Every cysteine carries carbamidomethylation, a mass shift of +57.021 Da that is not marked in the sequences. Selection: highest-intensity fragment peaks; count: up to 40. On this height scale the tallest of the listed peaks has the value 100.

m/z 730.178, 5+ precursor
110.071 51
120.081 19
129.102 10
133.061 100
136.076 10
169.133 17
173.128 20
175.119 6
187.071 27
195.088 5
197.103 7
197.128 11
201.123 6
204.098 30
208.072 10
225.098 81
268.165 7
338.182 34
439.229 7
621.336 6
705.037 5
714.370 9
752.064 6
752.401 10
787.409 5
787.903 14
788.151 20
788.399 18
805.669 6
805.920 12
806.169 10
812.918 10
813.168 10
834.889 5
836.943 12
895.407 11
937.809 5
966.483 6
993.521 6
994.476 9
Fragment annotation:
y1	133.061
y2	204.098
b2	225.098
b3	338.182
b4	439.229
b14++	787.409
b15++	836.943
b19+++	714.370
b20+++	752.064
y2-NH3	187.071
b6-H2O	621.336
b18-H2O++	993.521
a2	197.103
int(VP-CO)	169.133
int(SI-CO)	173.128
int(HG)	195.088
int(VP)	197.128
int(SI)	201.123
int(PVA)	268.165
H immonium	110.071
F immonium	120.081
Y immonium	136.076
b20+++ isotope	752.401
Candidate peptides:
1. SHLTSISVFVDHHLVPSFHLVAFYYHGGVPVAN (confidence 90%)
Modifications: none
Formula: C173H248N44O44
Theoretical neutral mass: 3645.8521 Da
Share of listed intensity explained: 74%
Bond coverage: 9 of 32
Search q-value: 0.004
Order taken from the database: S1-H2, S5-L14, P16-H19, V21-V31

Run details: Proteins were subjected to digestion with trypsin. Tandem mass spectra were obtained on Q Exactive HF-X.